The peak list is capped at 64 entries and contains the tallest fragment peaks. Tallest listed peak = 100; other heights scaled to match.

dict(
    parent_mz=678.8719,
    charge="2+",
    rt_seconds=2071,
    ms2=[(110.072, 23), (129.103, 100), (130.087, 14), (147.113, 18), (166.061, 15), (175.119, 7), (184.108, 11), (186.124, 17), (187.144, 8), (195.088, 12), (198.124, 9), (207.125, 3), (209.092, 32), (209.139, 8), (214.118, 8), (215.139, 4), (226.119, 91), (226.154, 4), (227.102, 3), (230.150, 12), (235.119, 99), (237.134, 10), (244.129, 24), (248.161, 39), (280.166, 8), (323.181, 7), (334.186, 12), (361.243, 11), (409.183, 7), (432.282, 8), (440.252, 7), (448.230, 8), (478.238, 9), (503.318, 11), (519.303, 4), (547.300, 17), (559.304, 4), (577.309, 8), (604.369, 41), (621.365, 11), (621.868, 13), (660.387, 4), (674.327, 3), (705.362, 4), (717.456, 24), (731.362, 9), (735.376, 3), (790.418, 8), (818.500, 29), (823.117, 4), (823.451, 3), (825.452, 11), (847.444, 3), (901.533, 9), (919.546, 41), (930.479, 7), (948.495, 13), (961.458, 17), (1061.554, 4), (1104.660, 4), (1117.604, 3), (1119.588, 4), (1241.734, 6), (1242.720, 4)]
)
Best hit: DHGKTTLTAAITK [very likely]
Mods: none
Calculated monoisotopic mass: 1355.7409 Da
Intensity explained: 55%
From protein: Elongation factor Tu, mitochondrial (TUFM, P49411)
Protein's organism: Homo sapiens
Observed mass: 1355.729 Da
Order taken from the database: G3-K4
Explained peaks:
| m/z | ion |
|---|---|
| 147.11 | y1 |
| 248.16 | y2 |
| 361.24 | y3 |
| 432.28 | y4 |
| 503.32 | y5 |
| 604.37 | y6 |
| 717.46 | y7 |
| 818.50 | y8 |
| 919.55 | y9 |
| 1104.66 | y11 |
| 1241.73 | y12 |
| 621.37 | y12++ |
| 129.10 | y1-H2O |
| 130.09 | y1-NH3 |
| 230.15 | y2-H2O |
| 901.53 | y9-H2O |
| 735.38 | b7-H2O |
| 226.12 | int TAA-H2O |
| 244.13 | int TAA |
| 323.18 | int HGK |
| 110.07 | H immonium |
| 621.87 | y12++ M+1 |

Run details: Material from Homo sapiens was analysed. Fragmented using HCD.